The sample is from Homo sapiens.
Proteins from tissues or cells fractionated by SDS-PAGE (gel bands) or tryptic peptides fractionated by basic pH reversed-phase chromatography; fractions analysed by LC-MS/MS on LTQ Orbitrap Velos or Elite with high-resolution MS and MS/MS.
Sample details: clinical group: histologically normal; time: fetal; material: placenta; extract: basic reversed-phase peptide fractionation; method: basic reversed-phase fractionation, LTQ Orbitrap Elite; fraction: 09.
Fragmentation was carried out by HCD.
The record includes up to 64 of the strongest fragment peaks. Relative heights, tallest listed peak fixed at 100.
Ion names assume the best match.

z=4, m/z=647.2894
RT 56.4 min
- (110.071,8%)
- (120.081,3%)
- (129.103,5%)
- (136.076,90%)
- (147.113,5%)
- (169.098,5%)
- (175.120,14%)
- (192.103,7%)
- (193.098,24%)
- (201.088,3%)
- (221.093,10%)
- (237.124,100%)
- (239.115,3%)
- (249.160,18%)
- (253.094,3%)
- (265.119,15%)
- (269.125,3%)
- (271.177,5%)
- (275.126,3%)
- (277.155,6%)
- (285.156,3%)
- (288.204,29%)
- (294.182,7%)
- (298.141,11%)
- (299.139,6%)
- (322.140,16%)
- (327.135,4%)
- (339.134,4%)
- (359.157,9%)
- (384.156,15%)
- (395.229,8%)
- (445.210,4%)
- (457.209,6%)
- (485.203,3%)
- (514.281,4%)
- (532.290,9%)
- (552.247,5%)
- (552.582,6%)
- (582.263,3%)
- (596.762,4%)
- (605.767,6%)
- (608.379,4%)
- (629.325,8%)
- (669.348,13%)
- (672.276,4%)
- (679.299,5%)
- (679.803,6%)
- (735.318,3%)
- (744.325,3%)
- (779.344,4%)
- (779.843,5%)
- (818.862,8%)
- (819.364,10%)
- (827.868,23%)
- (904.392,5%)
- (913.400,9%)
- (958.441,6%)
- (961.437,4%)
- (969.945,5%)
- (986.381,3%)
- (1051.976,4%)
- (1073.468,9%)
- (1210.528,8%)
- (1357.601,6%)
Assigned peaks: 147.113 is y(1), 294.182 is y(2), 395.229 is y(3), 532.290 is y(4), 669.348 is y(5), 958.441 is y(8), 1073.468 is y(9), 1210.528 is y(10), 605.767 is y(10)²⁺, 1357.601 is y(11), 679.299 is y(11)²⁺, 779.344 is y(13)²⁺, 827.868 is y(14)²⁺, 552.247 is y(14)³⁺, 913.400 is y(16)²⁺, 969.945 is y(17)²⁺, 265.119 is b(2), 322.140 is b(3), 485.203 is b(4), 129.103 is y(1)-H2O, 277.155 is y(2)-NH3, 514.281 is y(4)-H2O, 596.762 is y(10)-H2O²⁺, 818.862 is y(14)-H2O²⁺, 904.392 is y(16)-H2O²⁺, 961.437 is y(17)-NH3²⁺, 237.124 is a(2), 457.209 is a(4), 169.098 is int(PA), 193.098 is int(YG-CO), 201.088 is int(AE), 221.093 is int(YG), 239.115 is int(HT), 253.094 is int(HD), 269.125 is int(GNP), 275.126 is int(HH), 285.156 is int(LGN), 298.141 is int(PAE), 299.139 is int(YY-CO), 327.135 is int(YY), 384.156 is int(YGY), 445.210 is int(PAEF), 110.071 is imm H, 120.081 is imm F, 136.076 is imm Y, 552.582 is y(14)³⁺+i, 679.803 is y(11)²⁺+i, 779.843 is y(13)²⁺+i, 819.364 is y(14)-H2O²⁺+i
Sequence: TYGYYLGNPAEFHDSSDHHTFK - 0.99
PTMs: none
Formula: C118H156N30O37
Monoisotopic mass: 2585.1248 Da
Protein: Reticulocalbin-1 (RCN1, Q15293)
Taxon: Homo sapiens
Precursor neutral mass: 2585.128 Da